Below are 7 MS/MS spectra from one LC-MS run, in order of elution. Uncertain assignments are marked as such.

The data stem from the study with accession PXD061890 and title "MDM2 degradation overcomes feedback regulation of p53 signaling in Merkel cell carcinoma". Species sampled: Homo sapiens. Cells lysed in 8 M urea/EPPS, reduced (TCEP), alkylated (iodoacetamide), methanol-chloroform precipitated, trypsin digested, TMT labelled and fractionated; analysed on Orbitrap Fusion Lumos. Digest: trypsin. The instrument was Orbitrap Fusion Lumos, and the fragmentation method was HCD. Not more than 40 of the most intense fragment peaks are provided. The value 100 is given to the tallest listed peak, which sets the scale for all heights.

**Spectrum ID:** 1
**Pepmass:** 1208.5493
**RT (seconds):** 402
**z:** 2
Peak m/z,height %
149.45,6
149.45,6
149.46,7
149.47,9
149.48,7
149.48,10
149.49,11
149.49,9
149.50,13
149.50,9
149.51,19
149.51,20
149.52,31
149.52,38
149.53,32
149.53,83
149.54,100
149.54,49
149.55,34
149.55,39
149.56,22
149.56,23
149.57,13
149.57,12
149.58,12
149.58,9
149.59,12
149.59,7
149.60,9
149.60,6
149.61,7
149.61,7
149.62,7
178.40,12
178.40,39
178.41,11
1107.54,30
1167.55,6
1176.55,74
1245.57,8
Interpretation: [+304.2071]-M[+15.9949]AEEGGGGQGDGGSSLASGSTQR (60%); or another sequence or form (40%)
Explained peaks: y12 at 1107.54, b11-CH4SO at 1245.57, p-CH4SO^2 at 1176.55

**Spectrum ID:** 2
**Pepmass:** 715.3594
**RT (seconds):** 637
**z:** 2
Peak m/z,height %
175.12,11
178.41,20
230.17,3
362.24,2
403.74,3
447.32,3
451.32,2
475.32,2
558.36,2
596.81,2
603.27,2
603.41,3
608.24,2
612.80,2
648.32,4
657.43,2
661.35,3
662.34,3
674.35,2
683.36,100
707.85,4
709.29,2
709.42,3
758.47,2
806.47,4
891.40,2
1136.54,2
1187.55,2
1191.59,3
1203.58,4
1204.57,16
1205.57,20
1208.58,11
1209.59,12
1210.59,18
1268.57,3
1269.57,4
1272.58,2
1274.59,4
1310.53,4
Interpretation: [+304.2071]-GLM[+15.9949]VTC[+57.0215]GTDR (90%)
Intensity explained: 45% | Backbone bonds with an ion: 5 of 9 | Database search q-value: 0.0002
Explained peaks: y1 +R at 175.12, y5 at 608.24, y6 +T at 709.29, b1 +[+304.2071]-G at 362.24, b2 +L at 475.32, y8-CH4SO at 891.40, b3-CH4SO at 558.36, b4-CH4SO at 657.43, b5-CH4SO at 758.47, a2 at 447.32, p-CH4SO^2 at 683.36

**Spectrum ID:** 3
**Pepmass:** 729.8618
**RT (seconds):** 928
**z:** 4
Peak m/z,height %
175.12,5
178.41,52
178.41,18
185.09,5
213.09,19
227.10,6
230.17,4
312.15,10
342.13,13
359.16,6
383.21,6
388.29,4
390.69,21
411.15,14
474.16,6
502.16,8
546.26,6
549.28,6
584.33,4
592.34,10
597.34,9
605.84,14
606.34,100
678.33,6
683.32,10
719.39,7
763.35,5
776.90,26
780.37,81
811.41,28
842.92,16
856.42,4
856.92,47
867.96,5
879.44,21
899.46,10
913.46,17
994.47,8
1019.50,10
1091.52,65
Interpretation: [+304.2071]-EDETK[+304.2071]PEDC[+57.0215]IPDVPGNEHAR (99%)
Intensity explained: 73% | Backbone bonds with an ion: 13 of 19 | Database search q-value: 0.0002
Explained peaks: y1 +R at 175.12, y3 +HA at 383.21, y6 +GNE at 683.32, y7 +P at 780.37, y7^2 at 390.69, y8 +V at 879.44, y9 +D at 994.47, y10 +P at 1091.52, y10^2 at 546.26, b2 +[+304.2071]-ED at 549.28, b3 +E at 678.33, b5^2 +TK[+304.2071] at 606.34, b7^2 +PE at 719.39, b8^2 +D at 776.90, b9^2 +C[+57.0215] at 856.92, b10^2 +I at 913.46, b12^2 +PD at 1019.50, y7-NH3 at 763.35, b5-H2O^2 at 597.34, internal PD-CO at 185.09, internal PD at 213.09, internal PE at 227.10, internal PDV at 312.15, internal PED at 342.13, internal PEDC[+57.0215] at 502.16

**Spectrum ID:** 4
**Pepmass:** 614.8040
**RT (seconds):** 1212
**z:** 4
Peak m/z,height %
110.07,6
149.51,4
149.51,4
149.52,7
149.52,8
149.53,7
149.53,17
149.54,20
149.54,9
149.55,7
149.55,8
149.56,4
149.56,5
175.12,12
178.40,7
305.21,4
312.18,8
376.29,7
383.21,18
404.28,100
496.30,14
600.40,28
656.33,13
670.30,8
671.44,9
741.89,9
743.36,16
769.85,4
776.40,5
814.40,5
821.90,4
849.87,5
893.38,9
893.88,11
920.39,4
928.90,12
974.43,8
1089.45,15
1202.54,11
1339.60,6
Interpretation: [+304.2071]-VPVASC[+57.0215]AQHLDC[+57.0215]ASC[+57.0215]LAHR (99%)
Intensity explained: 76% | Backbone bonds with an ion: 16 of 18 | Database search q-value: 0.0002
Explained peaks: y1 +R at 175.12, y2 +H at 312.18, y3 +A at 383.21, y4 +L at 496.30, y5 +C[+57.0215] at 656.33, y6 +S at 743.36, y7 +A at 814.40, y8 +C[+57.0215] at 974.43, y9 +D at 1089.45, y10 +L at 1202.54, y11 +H at 1339.60, y11^2 at 670.30, y13^2 +AQ at 769.85, y14^2 +C[+57.0215] at 849.87, y15^2 +S at 893.38, y16^2 +A at 928.90, b1 +[+304.2071]-V at 404.28, b3 +PV at 600.40, b4 +A at 671.44, b11^2 at 741.89, b12^2 +C[+57.0215] at 821.90, y16-NH3^2 at 920.39, a1 at 376.29, H immonium at 110.07, tag ion at 305.21, y15^2 13C at 893.88

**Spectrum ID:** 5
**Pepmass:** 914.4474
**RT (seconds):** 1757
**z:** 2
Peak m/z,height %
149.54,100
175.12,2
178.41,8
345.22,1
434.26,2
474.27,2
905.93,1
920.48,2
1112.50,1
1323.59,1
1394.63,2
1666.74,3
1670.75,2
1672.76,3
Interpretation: [+304.2071]-EANC[+57.0215]EGFIEEAVR (90%)
Intensity explained: 10% | Backbone bonds with an ion: 7 of 12 | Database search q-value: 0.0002
Explained peaks: y1 +R at 175.12, y3 +AV at 345.22, y4 +E at 474.27, y8 at 920.48, y11 +NC[+57.0215]E at 1323.59, y12 +A at 1394.63, b1 +[+304.2071]-E at 434.26, b7 at 1112.50, p-NH3^2 at 905.93

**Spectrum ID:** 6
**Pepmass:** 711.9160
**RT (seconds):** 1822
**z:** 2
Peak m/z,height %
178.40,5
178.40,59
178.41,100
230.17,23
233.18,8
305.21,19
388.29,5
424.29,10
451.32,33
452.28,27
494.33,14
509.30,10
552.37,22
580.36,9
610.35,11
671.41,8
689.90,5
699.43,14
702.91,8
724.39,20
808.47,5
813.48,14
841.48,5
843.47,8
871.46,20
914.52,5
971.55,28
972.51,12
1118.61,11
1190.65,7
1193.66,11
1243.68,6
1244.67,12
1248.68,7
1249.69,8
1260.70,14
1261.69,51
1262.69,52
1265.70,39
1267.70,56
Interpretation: [+304.2071]-FGTNFTK[+304.2071] (99%)
Intensity explained: 33% | Backbone bonds with an ion: 6 of 6 | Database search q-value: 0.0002
Explained peaks: y1 +K[+304.2071] at 451.32, y2 +T at 552.37, y3 +F at 699.43, y4 +N at 813.48, y5 +T at 914.52, y6 +G at 971.55, b1 +[+304.2071]-F at 452.28, b2 +G at 509.30, b3 +T at 610.35, b4 +N at 724.39, b5 +F at 871.46, b6 +T at 972.51, a1 at 424.29, a5 at 843.47, p-H2O^2 at 702.91, tag ion at 305.21

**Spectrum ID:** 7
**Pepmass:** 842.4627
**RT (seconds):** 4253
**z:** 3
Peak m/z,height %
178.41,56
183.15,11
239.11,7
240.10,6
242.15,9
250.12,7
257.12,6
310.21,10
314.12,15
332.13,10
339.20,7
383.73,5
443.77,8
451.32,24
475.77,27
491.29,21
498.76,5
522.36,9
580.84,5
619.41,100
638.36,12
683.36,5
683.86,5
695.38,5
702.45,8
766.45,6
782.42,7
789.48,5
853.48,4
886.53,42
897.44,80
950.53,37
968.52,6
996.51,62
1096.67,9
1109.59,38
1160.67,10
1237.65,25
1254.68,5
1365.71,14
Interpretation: [+304.2071]-WFGSDVLQQPLPSM[+15.9949]PAK[+304.2071] (99%)
Intensity explained: 85% | Backbone bonds with an ion: 15 of 16 | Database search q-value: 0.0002
Explained peaks: y1 +K[+304.2071] at 451.32, y2 +A at 522.36, y3 +P at 619.41, y3^2 at 310.21, y4 +M[+15.9949] at 766.45, y4^2 at 383.73, y5 +S at 853.48, y6 +P at 950.53, y6^2 at 475.77, y8 +PL at 1160.67, y8^2 at 580.84, b1 +[+304.2071]-W at 491.29, b2 +F at 638.36, b3 +G at 695.38, b4 +S at 782.42, b5 +D at 897.44, b6 +V at 996.51, b7 +L at 1109.59, b8 +Q at 1237.65, b9 +Q at 1365.71, y4-CH4SO at 702.45, y5-CH4SO at 789.48, y6-CH4SO at 886.53, y6-CH4SO^2 at 443.77, y8-CH4SO at 1096.67, a6 at 968.52, internal LQ at 242.15, internal QQ at 257.12, internal PSM[+15.9949]-H2O at 314.12, internal PSM[+15.9949] at 332.13, internal QPL at 339.20